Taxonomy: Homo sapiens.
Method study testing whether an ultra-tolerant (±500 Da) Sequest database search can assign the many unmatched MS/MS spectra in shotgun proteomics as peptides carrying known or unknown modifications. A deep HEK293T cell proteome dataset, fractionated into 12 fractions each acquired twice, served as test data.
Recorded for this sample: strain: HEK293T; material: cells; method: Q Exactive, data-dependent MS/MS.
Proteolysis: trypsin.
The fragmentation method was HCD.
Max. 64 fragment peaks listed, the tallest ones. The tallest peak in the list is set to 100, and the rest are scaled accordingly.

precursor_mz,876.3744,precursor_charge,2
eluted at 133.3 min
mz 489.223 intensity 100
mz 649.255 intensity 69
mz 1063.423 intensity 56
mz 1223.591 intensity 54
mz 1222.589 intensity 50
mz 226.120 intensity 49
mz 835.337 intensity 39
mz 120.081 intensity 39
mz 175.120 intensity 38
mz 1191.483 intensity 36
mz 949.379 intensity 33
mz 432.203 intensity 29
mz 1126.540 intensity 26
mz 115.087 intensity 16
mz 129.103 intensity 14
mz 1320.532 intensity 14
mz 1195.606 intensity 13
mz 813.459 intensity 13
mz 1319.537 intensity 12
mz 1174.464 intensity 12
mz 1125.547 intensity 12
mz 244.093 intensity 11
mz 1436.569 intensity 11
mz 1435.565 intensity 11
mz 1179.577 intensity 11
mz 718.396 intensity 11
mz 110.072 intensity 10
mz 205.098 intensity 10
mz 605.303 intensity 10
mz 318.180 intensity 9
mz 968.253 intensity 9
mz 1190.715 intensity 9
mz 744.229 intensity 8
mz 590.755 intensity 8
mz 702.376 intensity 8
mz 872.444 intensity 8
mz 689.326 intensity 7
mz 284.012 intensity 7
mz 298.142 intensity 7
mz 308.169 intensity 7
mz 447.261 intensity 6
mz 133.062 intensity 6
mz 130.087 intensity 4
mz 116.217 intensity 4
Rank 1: FGLDQQNNWC[+57.0215]GPC[+57.0215]R
Assignment confidence: 99%
Molecular formula: C73H106N24O23S2; Theoretical neutral mass: 1750.7304 Da; Matched intensity: 56%; Bond coverage: 11 of 13; Taxon: Homo sapiens; Observed mass: 1750.734 Da; Order not shown by the fragments: F1-G2, P12-C13
Ions assigned: 175.120 -> y1+, 432.203 -> y3+, 489.223 -> y4+, 649.255 -> y5+, 835.337 -> y6+, 949.379 -> y7+, 1063.423 -> y8+, 1191.483 -> y9+, 1319.537 -> y10+, 205.098 -> b2+, 318.180 -> b3+, 689.326 -> b6+, 1320.532 -> b11+, 1174.464 -> y9-NH3+, 244.093 -> int. DQ, 120.081 -> Imm-F